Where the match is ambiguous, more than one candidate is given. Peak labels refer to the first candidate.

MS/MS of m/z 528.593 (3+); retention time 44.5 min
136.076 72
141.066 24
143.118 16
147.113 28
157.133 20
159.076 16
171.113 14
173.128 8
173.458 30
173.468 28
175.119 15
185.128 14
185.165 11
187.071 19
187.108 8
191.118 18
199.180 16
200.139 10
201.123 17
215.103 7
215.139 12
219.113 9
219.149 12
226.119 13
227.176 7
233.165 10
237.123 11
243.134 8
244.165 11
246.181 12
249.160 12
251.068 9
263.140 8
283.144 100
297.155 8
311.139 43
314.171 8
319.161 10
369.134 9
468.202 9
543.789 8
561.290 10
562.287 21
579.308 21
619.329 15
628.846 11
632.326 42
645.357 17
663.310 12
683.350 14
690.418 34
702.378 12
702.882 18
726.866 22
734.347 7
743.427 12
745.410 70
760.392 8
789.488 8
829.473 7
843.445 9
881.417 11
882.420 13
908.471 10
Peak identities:
- 175.119: y(1) +R
- 562.287: y(9)++
- 683.350: y(11)++ +EL
- 726.866: y(12)++ +S
Best candidate: MSELATFDFNRPR (probable)
Modified residues: none | Calculated mass: 1582.7562 Da | Backbone bonds with an ion: 4 of 12 | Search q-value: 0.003 | Order not fixed by the main ion series: E3-L4, A5-P12

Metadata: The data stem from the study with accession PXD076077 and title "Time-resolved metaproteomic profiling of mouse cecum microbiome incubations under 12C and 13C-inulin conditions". The peptides come from proteins digested with trypsin. Setup: Orbitrap Fusion, HCD.